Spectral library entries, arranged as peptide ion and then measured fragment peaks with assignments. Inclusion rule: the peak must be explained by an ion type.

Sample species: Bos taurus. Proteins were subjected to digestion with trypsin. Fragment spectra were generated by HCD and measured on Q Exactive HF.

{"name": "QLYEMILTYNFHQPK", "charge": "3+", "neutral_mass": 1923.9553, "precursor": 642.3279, "peakList": [[110.071, 29, "imm. H"], [120.081, 27, "imm. F"], [129.101, 15, "y1-H2O"], [136.076, 100, "imm. Y"], [147.113, 23, "y1"], [214.155, 39, "a2"], [224.140, 12, "b2-H2O"], [225.124, 9, "b2-NH3"], [242.151, 22, "b2"], [244.166, 36, "y2"], [355.196, 17, "y3-NH3"], [372.222, 11, "y3"], [388.182, 12, "b3-NH3"], [413.190, 10, "int FHQ"], [424.153, 17, "int YEM"], [509.278, 15, "y4"], [516.243, 18, "b4-H2O"], [517.234, 18, "b4-NH3"], [517.754, 15, "y8²⁺"], [527.233, 13, "int NFHQ"], [574.293, 14, "y9²⁺"], [647.286, 34, "b5-H2O"], [656.347, 14, "y5"], [696.360, 8, "y11²⁺"], [753.374, 9, "y6-NH3"], [760.369, 31, "b6-H2O"], [770.394, 31, "y6"], [873.441, 9, "b7-H2O"], [933.461, 34, "y7"], [1017.489, 11, "y8-NH3"], [1034.502, 45, "y8"], [1147.594, 31, "y9"]]}
Chance of being right: 0.99

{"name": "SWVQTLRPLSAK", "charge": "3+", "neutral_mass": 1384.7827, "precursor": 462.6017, "peakList": [[129.102, 27, "y1-H2O"], [130.085, 13, "y1-NH3"], [147.113, 33, "y1"], [159.091, 25, "imm. W"], [200.140, 7, "y2-H2O"], [218.150, 13, "y2"], [246.124, 100, "a2"], [258.161, 5, "y5²⁺"], [274.119, 53, "b2"], [305.180, 8, "y3"], [498.304, 18, "y9-H2O²⁺"], [498.797, 28, "y9-NH3²⁺"], [507.309, 39, "y9²⁺"], [515.320, 13, "y5"], [547.836, 10, "y10-H2O²⁺"], [556.840, 67, "y10²⁺"], [671.423, 8, "y6"], [784.508, 14, "y7"], [885.550, 61, "y8"], [995.589, 5, "y9-H2O"], [996.585, 12, "y9-NH3"], [1013.611, 15, "y9"]]}
Chance of being right: 0.99